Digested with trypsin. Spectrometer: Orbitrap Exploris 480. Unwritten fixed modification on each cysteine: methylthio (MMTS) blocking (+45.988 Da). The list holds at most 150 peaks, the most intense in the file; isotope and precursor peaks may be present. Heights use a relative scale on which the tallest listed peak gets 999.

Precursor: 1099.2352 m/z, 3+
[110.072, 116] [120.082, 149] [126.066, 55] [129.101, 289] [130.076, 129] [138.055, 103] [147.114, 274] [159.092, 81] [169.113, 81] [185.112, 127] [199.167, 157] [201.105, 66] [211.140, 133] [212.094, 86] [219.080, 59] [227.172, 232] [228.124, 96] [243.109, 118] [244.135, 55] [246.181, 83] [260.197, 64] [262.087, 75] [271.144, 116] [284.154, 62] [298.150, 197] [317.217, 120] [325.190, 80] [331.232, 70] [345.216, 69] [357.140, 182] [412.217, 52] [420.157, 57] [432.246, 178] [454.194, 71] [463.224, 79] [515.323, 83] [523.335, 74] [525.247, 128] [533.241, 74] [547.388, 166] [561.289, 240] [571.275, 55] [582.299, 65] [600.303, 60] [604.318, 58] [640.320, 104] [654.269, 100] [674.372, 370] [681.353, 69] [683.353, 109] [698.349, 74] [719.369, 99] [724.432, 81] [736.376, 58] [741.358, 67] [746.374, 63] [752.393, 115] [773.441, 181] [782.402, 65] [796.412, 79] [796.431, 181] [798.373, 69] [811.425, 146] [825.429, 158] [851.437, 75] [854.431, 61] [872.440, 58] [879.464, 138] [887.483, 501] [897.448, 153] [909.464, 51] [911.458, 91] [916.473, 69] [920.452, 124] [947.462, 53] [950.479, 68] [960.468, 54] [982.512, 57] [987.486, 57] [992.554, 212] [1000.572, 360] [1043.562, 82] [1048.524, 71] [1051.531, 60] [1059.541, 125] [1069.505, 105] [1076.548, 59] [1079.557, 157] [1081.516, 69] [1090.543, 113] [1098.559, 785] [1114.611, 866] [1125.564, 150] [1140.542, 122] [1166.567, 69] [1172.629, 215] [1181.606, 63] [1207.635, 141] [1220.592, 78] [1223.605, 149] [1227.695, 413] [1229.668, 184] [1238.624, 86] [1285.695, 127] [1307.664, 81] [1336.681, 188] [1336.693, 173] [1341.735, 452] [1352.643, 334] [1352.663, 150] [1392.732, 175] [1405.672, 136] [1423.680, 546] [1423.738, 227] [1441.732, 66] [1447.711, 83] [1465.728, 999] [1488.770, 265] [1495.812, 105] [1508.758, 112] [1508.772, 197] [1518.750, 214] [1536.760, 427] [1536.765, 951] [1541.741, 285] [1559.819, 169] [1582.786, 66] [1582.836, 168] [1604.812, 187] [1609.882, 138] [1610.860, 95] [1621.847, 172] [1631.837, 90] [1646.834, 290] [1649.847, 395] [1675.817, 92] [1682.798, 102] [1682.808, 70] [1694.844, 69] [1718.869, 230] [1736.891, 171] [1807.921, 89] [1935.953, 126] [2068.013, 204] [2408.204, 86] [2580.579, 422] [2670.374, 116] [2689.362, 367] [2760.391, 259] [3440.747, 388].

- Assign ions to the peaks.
  y1: 147.114
y2: 246.181
y3: 317.217
y4: 432.246
y5: 561.289
y6: 674.372
y7: 773.441
y8: 887.483
y9: 1000.572
y10: 1114.611
y11: 1227.695
y12: 1341.735
y13: 1488.770
y14: 1559.819
y15: 1646.834
b7: 796.431
b9: 992.554
b11: 1207.635
b11 2+: 604.318
b12: 1336.681
b13: 1465.728
b14: 1536.765
b15: 1649.847
b15 2+: 825.429
b16: 1736.891
b17: 1807.921
y1-H2O: 129.101
y13-NH3 2+: 736.376
y14-CH4SO: 1495.812
y15-CH4SO: 1582.836
y29-H2O 2+: 1582.786
b13-H2O: 1447.711
b14-H2O: 1518.750
b15-H2O: 1631.837
b16-H2O: 1718.869
a14: 1508.772
a15: 1621.847
internal AM[Oxidation]: 219.080
internal M[Oxidation]N: 262.087
internal PSVQ: 412.217
internal SAM[Oxidation]N: 420.157

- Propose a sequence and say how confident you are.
    LPSVQDRPVSQEEALSAM[Oxidation]NLNLNVLEDAVK, probability 99%

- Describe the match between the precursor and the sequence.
  A theoretical m/z of 1099.2328 puts the error at +2.2 ppm.

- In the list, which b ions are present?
  b7, b9, b11, b12, b13, b14, b15, b16 and b17.

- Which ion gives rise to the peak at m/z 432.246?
  m/z 432.246 is y4: the last 4 residues (DAVK), charge 1+.